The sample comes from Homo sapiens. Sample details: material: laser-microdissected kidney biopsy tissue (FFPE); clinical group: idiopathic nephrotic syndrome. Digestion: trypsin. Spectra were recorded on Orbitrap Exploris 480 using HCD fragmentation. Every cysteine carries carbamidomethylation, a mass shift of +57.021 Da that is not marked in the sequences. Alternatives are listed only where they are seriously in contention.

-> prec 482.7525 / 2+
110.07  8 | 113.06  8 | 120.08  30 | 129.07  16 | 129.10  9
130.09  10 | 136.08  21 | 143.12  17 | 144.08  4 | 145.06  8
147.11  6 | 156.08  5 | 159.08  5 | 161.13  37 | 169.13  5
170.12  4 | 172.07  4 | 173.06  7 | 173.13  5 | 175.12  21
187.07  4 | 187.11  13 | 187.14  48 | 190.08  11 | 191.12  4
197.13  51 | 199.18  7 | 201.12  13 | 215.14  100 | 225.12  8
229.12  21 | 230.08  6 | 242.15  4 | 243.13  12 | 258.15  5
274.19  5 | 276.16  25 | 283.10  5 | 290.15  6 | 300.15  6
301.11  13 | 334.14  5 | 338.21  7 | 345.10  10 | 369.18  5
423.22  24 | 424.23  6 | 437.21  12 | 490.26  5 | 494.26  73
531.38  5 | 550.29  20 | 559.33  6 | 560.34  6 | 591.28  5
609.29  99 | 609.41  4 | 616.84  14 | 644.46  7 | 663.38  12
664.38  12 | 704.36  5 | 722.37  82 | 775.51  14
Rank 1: no peptide assigned